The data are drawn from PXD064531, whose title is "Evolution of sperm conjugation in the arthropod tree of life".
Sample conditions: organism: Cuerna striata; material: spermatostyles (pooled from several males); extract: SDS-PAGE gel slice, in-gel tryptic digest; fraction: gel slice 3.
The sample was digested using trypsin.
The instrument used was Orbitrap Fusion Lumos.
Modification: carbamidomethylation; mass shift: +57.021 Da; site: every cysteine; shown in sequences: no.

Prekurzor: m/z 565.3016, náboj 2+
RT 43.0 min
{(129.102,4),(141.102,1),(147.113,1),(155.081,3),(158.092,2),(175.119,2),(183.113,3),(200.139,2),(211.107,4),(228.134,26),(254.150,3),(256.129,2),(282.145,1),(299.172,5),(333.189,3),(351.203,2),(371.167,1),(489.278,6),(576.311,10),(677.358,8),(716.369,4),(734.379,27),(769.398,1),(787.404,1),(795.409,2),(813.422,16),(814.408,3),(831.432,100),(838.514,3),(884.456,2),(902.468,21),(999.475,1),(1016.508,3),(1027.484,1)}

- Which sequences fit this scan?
  1. LNAPGTSGVTGR	almost certain

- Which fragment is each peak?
  y9 831.432; y8 734.379; b2 228.134; y10 902.468; y9-18 813.422; y6 576.311; y7 677.358; y5 489.278; b3 299.172; b2-17 211.107; y8-18 716.369; y11 1016.508; y9-17 814.408; int(PG) 155.081; y3 333.189; y1 175.119; y10-18 884.456; int(PGT) 256.129; a2 200.139; y1-17 158.092; b3-17 282.145

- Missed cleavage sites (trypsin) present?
  Missed cleavages: none.

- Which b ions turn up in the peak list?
  b2 and b3.